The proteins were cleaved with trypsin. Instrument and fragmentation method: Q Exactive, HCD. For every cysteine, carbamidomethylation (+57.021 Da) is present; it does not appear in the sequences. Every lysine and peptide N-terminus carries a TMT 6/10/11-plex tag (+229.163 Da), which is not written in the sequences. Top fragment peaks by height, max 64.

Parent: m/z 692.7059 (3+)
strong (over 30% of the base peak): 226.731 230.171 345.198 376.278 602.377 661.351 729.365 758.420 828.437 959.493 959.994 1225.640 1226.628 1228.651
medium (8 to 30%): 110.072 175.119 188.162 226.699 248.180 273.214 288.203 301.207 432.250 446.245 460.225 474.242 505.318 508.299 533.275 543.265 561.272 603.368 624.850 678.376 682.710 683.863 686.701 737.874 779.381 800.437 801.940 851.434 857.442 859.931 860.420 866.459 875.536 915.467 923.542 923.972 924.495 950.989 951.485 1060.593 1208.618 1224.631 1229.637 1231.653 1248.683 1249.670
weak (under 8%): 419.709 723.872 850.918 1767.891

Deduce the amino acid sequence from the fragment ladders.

For precursor m/z 692.7059 and charge 3+: neutral mass 2075.096 Da.

The y series goes from the C-terminus, and its starting value is water plus a proton (19.018):
y1 376.278: +357.260 = K(+229.16)
y2 505.318: +129.040 = E
y3 602.377: +97.059 = P
y? 1060.593: +458.216 = a stretch of undetermined residues
y? 1248.683: +188.090 = maybe S + T; order not shown
From the last y ion up to MH+: 827.42 = a stretch of undetermined residues

b series, read from the N-terminus, beginning at a proton (1.007):
b1 345.198: +344.191 = D with the terminal +229.16
b2 474.242: +129.044 = E
b3 561.272: +87.030 = S
b5 729.365: +168.093 = maybe A + P; order not shown
b6 828.437: +99.072 = V
b7 915.467: +87.030 = S

Between the cleavages of b 915.467 and y 1060.593, by the precursor mass: 101.05 = T

Result: DES[gap 168.093]VST[gap 458.216]PEK, incomplete where a mass is shown.

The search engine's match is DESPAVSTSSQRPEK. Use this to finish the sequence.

168.093: PA, 168.090 by calculation
458.216: SSQR, 458.224 by calculation
Whole peptide: calculated 2075.090 Da, measured 2075.096.

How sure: 90%
Annotation: cleaved tag at 230.171, y3 at 602.377, b5 at 729.365, y12^2 at 758.420, y1 at 376.278, b6 at 828.437, b1 at 345.198, b3 at 561.272, y13^2 at 801.940, b2 at 474.242, y14^2 at 866.459, parent-18^3 at 686.701, b12^2 at 737.874, y9 at 1248.683, y2 at 505.318, a2 at 446.245, y9^2 at 624.850, y9 13C at 1249.670, y9-17 at 1231.653, b7 at 915.467, y14-18^2 at 857.442, a6 at 800.437, b3-18 at 543.265, b14^2 13C at 851.434, a3 at 533.275, y7 at 1060.593, b14^2 at 850.918